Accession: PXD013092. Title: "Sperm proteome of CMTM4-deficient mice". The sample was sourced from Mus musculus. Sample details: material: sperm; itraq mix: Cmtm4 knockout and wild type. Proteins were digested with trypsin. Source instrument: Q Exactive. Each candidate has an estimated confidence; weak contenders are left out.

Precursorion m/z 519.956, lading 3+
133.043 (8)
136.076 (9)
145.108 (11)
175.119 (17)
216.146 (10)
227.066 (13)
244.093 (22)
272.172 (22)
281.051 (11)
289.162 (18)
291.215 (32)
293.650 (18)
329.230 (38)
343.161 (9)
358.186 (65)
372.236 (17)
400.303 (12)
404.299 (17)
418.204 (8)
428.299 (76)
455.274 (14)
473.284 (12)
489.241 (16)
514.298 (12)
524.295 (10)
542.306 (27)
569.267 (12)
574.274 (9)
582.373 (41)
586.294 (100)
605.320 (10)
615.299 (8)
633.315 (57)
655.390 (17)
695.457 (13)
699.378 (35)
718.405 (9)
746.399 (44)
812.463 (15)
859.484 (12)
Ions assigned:
175.119  y1
289.162  y2
418.204  y3
489.241  y4
586.294  y5
293.650  y5++
699.378  y6
812.463  y7
216.146  b1
372.236  b3
473.284  b4
633.315  b5
746.399  b6
859.484  b7
569.267  y5-NH3
455.274  b4-H2O
615.299  b5-H2O
605.320  a5
718.405  a6
244.093  EN internal
133.043  immonium C(cam)
145.108  whole tag
Sequence: (itraq4)-AGVTC(cam)IILPAENR, high
Elemental formula: C64[13C]3H116N19[15N]O20S
Monoisotopic mass: 1556.8466 Da
Explained intensity: 52%
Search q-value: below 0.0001
Protein match: Lon protease homolog, mitochondrial (Lonp1, Q8CGK3)
Location: 894-906
Precursor neutral mass: 1556.846 Da